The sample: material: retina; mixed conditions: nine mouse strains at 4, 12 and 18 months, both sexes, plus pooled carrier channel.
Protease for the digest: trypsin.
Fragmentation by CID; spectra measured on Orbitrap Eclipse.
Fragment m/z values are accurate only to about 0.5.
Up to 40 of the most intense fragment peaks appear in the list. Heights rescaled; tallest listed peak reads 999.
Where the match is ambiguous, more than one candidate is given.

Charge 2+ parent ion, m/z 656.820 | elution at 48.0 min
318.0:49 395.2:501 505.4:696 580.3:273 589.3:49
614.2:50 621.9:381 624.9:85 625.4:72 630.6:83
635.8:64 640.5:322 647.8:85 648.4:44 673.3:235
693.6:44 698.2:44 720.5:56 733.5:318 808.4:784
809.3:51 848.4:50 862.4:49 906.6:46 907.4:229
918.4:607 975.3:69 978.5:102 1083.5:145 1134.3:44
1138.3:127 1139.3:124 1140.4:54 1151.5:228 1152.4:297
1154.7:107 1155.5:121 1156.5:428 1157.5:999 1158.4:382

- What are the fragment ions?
  505.4 is y4, 733.5 is y6 +LD, 848.4 is y7 +D, 580.3 is b2 +[+304.2071]-C[+57.0215]D, 808.4 is b4 +LD, 907.4 is b5 +V, 978.5 is b6 +A, 318.0 is y2-NH3, 647.8 is prec-H2O 2+, 809.3 is b4 isotope

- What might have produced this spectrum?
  {"[+304.2071]-C[+57.0215]DLDVAC[+57.0215]R": "99%"}